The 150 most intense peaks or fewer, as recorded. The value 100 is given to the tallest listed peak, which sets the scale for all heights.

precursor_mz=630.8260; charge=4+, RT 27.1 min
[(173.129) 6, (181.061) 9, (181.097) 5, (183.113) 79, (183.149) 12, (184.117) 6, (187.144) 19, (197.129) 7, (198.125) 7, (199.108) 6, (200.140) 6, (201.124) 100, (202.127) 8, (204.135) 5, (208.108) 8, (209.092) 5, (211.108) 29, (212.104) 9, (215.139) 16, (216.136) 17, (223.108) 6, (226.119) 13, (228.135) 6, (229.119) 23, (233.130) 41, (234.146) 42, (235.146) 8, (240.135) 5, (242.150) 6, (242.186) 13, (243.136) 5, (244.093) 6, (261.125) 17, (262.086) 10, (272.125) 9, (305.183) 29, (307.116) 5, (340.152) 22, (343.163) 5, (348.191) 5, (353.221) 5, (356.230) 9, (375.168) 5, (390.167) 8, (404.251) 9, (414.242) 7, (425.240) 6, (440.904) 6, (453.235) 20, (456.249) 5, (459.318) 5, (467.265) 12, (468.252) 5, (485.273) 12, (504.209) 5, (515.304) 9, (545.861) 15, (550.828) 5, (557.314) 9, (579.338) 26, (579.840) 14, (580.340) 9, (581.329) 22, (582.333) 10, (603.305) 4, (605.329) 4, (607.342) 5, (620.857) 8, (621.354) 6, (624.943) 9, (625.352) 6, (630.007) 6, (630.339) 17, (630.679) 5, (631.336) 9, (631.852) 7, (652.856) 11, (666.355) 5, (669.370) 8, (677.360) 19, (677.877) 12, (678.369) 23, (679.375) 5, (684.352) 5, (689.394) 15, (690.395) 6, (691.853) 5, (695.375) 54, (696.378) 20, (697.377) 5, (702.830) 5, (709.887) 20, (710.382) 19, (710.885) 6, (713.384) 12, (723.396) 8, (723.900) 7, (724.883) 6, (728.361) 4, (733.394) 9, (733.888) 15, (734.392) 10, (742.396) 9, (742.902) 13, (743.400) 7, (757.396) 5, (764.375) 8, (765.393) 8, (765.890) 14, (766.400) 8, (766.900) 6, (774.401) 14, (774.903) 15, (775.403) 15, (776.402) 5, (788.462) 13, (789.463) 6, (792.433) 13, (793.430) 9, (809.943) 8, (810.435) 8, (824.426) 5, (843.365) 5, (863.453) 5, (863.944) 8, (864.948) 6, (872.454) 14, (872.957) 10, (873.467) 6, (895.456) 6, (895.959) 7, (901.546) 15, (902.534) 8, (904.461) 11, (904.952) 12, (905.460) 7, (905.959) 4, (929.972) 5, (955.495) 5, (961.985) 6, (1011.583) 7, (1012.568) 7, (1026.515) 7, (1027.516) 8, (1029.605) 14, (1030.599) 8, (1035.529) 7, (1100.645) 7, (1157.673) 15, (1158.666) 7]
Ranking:
1) EVELKNPYENM[+15.9949]GAQLVREVASK | 99%
Modifications: oxidation on M11; Formula: C108H178N30O37S; Monoisotopic mass: 2519.2690 Da; Intensity explained: 61%; Cleavages seen: 15 of 21; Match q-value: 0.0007; Source protein: Chaperonin GroEL (groEL, A0A0K2G9S5); Residues: 58-79; Order taken from the database: E1-V2, E3-N6, R17-E18, S21-K22
Peak labels:
201.124: a2
695.375: b6-H2O
234.146: y2
233.130: internal PY-CO
211.108: b2-H2O
305.183: y3
579.338: y11 2+
229.119: b2
581.329: b5-H2O
340.152: b3-H2O
453.235: b4-H2O
709.887: y13 2+
696.378: b6-H2O 13C
710.382: y13 2+ 13C
216.136: y2-H2O
261.125: internal PY
215.139: internal EL-CO
775.403: y14 2+ 13C2
1157.673: y11
901.546: y8
689.394: y6
774.903: y14 2+ 13C
1029.605: y9
765.890: y14-NH3 2+
872.454: y16-CH4SO 2+
774.401: y14 2+
579.840: y11 2+ 13C
788.462: y7
742.902: y14-CH4SO 2+ 13C
242.186: internal LK
792.433: b7-H2O
677.877: y13-CH4SO 2+
485.273: internal ELKN
713.384: b6
904.461: y16 2+
652.856: y12 2+
582.333: b5-H2O 13C
872.957: y16-CH4SO 2+ 13C
262.086: internal NM[+15.9949]
580.340: y11 2+ 13C2
356.230: internal LKN
742.396: y14-CH4SO 2+
212.104: internal NP
793.430: b7-H2O 13C
404.251: y4
515.304: y9 2+
235.146: y2 13C
765.393: y14-H2O 2+
620.857: y12-CH4SO 2+
810.435: b7
202.127: a2 13C
390.167: internal PYE
743.400: y14-CH4SO 2+ 13C2
895.959: y16-H2O 2+ 13C
1100.645: y10
1012.568: y9-NH3
1011.583: y9-H2O
710.885: y13 2+ 13C2
621.354: y12-CH4SO 2+ 13C
895.456: y16-H2O 2+
244.093: internal EN
690.395: y6 13C
789.463: y7 13C
242.150: internal QL
550.828: y10 2+
243.136: internal EL
697.377: b6-H2O 13C2
375.168: internal NPY
348.191: b6-H2O 2+
504.209: internal NPYE
955.495: b8-H2O
603.305: y16 3+

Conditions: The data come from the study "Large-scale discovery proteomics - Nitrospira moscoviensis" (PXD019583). Taxon: Nitrospira moscoviensis. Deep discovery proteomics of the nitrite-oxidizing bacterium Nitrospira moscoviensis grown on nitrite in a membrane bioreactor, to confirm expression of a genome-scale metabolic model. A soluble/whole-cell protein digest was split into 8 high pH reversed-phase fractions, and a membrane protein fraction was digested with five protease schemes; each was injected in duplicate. Sample conditions: strain: M-1; genome: NZ_CP011801.1; material: cells; medium: NOB mineral salts medium with nitrite; setting: membrane bioreactor, steady state; extract: membrane protein fraction (DDM solubilised). The enzyme used for digestion was trypsin. Mass spectrometer used: Q Exactive.